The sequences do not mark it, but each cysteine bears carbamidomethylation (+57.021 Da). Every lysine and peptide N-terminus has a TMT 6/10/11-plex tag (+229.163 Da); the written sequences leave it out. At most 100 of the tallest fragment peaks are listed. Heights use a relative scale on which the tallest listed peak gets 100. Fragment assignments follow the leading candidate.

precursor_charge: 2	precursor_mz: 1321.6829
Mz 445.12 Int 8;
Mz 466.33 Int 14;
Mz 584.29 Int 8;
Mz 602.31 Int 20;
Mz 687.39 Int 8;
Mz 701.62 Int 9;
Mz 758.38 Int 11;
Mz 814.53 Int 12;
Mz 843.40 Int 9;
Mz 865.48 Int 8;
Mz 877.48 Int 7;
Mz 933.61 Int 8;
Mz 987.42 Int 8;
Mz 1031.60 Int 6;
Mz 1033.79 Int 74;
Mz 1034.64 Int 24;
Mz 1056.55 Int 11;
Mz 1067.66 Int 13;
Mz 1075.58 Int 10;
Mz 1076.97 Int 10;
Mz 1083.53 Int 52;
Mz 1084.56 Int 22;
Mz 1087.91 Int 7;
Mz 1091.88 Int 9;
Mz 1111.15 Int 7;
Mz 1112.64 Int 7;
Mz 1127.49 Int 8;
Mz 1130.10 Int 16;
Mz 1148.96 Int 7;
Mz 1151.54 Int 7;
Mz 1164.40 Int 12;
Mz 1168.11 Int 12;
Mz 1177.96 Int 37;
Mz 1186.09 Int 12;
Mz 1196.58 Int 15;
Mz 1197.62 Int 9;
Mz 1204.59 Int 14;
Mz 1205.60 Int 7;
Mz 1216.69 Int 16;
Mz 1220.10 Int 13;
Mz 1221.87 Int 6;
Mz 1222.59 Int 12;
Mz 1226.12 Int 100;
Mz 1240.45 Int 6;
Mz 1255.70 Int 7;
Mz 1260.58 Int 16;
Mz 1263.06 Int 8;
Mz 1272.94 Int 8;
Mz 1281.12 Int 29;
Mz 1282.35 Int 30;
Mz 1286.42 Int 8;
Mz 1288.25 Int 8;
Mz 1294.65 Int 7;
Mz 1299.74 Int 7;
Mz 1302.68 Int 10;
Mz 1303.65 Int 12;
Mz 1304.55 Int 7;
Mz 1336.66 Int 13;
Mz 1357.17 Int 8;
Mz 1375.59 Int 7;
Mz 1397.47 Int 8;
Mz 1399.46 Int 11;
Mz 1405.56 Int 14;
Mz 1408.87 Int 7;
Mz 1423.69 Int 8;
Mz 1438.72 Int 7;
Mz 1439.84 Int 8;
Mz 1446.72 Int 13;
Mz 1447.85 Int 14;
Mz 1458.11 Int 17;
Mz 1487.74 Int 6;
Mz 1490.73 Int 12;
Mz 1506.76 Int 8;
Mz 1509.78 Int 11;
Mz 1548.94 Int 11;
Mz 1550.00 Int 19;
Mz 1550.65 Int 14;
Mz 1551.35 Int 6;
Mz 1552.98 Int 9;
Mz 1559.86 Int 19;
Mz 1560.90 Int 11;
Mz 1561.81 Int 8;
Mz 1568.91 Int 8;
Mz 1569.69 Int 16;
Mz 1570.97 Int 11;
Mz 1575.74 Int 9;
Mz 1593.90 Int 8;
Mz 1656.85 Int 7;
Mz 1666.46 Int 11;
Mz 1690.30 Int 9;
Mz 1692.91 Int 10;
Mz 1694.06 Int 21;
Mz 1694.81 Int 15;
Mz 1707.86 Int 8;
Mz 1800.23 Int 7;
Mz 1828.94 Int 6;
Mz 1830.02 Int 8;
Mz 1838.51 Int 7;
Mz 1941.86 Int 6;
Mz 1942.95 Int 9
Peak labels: 466.33 = y4+, 584.29 = b4-H2O+, 602.31 = b4+, 758.38 = y6+, 814.53 = b6+, 933.61 = a7+, 1075.58 = b8+, 1083.53 = y9+, 1084.56 = y9+ iso1, 1196.58 = y10+, 1197.62 = y10+ iso1, 1204.59 = b9+, 1205.60 = b9+ iso1, 1299.74 = b10-H2O+, 1438.72 = y12+, 1439.84 = y12+ iso1, 1446.72 = b11+, 1447.85 = b11+ iso1, 1559.86 = b12+, 1560.90 = b12+ iso1, 1656.85 = b13+, 1828.94 = y15+, 1830.02 = y15+ iso1, 1941.86 = y16+, 1942.95 = y16+ iso1
Candidate: SGVEVLFNELEIPVEEYSFGR, secure
Chemical formula: C118[13C]4H185N26[15N]O38 | Calculated mass: 2641.3478 Da | Mass error: +1.3 ppm | Bond coverage: 10 of 20 | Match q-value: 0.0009 | From protein: Unconventional myosin-Ib (MYO1B, O43795) | Protein positions: 662-682 | Species: Homo sapiens | Order not shown by the fragments: S1-E4, F7-N8, L10-E11, V14-E15, E16-Y17, S18-R21

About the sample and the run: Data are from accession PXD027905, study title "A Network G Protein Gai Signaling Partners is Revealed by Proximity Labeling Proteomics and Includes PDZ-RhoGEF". The sample derives from Homo sapiens. The protein sample was treated with trypsin for digestion. Instrument used: Orbitrap Fusion. Fragmentation used: CID. Expect fragment mass errors of up to 0.5 m/z.